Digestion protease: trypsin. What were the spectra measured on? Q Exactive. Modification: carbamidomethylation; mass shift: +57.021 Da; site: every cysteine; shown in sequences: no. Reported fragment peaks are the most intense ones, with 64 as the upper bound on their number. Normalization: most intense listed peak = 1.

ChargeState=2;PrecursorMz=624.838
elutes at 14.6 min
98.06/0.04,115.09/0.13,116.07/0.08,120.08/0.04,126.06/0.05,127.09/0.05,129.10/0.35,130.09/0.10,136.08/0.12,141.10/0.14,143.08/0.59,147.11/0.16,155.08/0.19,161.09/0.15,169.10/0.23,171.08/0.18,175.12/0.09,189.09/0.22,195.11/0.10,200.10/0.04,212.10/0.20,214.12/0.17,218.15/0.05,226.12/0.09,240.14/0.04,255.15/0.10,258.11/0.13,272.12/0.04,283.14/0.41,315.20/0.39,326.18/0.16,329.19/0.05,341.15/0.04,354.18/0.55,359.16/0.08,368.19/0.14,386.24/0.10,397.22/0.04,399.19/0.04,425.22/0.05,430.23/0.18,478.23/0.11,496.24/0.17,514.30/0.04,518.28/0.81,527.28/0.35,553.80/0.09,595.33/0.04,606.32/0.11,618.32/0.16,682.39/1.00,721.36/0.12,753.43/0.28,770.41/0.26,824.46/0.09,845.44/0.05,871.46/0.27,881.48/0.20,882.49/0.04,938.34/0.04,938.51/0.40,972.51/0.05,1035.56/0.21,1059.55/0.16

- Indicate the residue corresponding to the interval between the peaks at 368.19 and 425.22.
  The step is 57.03; glycine (G) has residue mass 57.02 and matches it.

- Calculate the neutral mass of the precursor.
  1247.661 Da. Working: subtract the proton mass 1.00728 from the m/z, then multiply by 2.

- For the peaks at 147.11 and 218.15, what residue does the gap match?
  The interval measures 71.04 and matches alanine (A), residue mass 71.04.

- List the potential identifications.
  1. AAAPGGAAPAGAAPAK [99%]

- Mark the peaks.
  a2 (115.09), internal-PG-CO (127.09), y1-H2O (129.10), y1-NH3 (130.09), internal-AP-CO (141.10), b2 (143.08), y1 (147.11), internal-PG (155.08), internal-AP (169.10), internal-GAA (200.10), internal-PGG (212.10), b3 (214.12), y2 (218.15), internal-APG (226.12), internal-AAP (240.14), internal-APGG (283.14), y3 (315.20), internal-PGGAA (354.18), b5 (368.19), y4 (386.24), a6 (397.22), b6 (425.22), y6 (514.30), y13++ (518.28), y14++ (553.80), y8 (682.39), y9 (753.43), y10 (824.46), y11 (881.48), y12 (938.51), y13 (1035.56)
Probably mixed in: STSTTSPSAVGPR/2 at m/z 624.32, with y1 (175.12), b2 (189.09), y3 (329.19), y8 (770.41), y9 (871.46), y10 (972.51), y11 (1059.55)